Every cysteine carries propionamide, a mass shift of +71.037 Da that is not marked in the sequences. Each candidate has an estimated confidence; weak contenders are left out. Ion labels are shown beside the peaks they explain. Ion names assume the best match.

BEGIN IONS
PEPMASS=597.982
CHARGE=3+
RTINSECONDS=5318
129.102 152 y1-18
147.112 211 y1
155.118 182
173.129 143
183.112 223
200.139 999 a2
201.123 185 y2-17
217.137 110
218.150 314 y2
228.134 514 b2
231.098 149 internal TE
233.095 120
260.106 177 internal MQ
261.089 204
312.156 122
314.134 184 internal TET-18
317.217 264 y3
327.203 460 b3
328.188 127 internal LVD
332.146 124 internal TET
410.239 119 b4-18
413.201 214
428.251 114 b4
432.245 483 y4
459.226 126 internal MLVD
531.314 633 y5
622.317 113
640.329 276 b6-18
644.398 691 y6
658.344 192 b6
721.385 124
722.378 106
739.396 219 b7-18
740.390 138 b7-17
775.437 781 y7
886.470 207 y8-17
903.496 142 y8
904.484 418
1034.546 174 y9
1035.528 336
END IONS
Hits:
- NLVTETVMQMLVDVAK via the M+1 peak (80%)
- NLVTETVMQ(+0.98)MLVDVAK (10%)
Protein: Glucose-6-phosphate isomerase (GPI, Q3ZBD7)
Organism: Bos taurus

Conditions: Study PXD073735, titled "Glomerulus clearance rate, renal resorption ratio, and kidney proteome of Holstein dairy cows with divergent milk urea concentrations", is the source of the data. In terms of species, the sample is from Bos taurus. The proteins underwent trypsin digestion. Mass spectrometer used: Q Exactive HF.